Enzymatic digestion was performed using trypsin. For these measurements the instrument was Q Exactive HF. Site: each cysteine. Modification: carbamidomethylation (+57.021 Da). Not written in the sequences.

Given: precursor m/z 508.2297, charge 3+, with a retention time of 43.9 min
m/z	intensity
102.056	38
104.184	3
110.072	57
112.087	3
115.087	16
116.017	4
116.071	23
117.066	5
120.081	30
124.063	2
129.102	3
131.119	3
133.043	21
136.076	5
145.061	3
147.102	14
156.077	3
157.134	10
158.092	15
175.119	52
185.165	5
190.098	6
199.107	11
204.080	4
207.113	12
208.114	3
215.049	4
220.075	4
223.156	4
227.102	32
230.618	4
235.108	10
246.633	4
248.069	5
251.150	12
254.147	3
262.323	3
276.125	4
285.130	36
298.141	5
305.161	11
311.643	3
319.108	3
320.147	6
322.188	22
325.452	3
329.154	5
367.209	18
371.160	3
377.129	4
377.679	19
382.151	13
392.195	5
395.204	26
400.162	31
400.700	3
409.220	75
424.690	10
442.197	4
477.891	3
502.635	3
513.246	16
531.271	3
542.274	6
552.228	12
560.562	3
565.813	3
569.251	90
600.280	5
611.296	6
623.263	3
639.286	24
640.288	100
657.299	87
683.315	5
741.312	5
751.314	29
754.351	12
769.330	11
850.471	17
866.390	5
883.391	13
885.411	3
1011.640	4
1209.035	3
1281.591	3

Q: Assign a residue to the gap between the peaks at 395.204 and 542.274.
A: A gap of 147.070 fits phenylalanine (F), residue mass 147.068.

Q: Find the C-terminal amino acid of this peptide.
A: The residue is arginine (R).

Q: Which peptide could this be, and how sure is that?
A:
- GSLHFDPEACSFR | 99%

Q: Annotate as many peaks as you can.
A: {"Imm-E": 102.056, "Imm-H": 110.072, "Imm-R-NH3": 112.087, "a2": 117.066, "Imm-F": 120.081, "Imm-C(cam)": 133.043, "b2": 145.061, "y1-NH3": 158.092, "y1": 175.119, "internal PE-CO": 199.107, "internal SF-CO": 207.113, "internal SF-CO 13C": 208.114, "internal CS-CO": 220.075, "internal LH-CO": 223.156, "internal PE": 227.102, "internal SF": 235.108, "internal CS": 248.069, "internal LH": 251.150, "y4-H2O(2+)": 276.125, "y4(2+)": 285.130, "internal PEA": 298.141, "y2-NH3": 305.161, "y5-H2O(2+)": 311.643, "internal ACS": 319.108, "b6-H2O(2+)": 320.147, "y2": 322.188, "b6(2+)": 329.154, "a4": 367.209, "b7(2+)": 377.679, "y3-NH3": 392.195, "b4": 395.204, "internal HFD": 400.162, "y3": 409.220, "y7-H2O(2+)": 424.690, "b8(2+)": 442.197, "internal LHFD": 513.246, "b5": 542.274, "y4-NH3": 552.228, "y4": 569.251, "y5-NH3": 623.263, "b6-H2O": 639.286, "y5": 640.288, "b6": 657.299, "y6-H2O": 751.314, "b7": 754.351, "y6": 769.330, "y7": 866.390, "b8": 883.391}

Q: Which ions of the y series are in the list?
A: y1, y2, y3, y4, y5, y6 and y7.

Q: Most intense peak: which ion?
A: m/z 640.288 represents y5, namely the last 5 residues (ACSFR), charge 1+.

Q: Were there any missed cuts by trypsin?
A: It has none.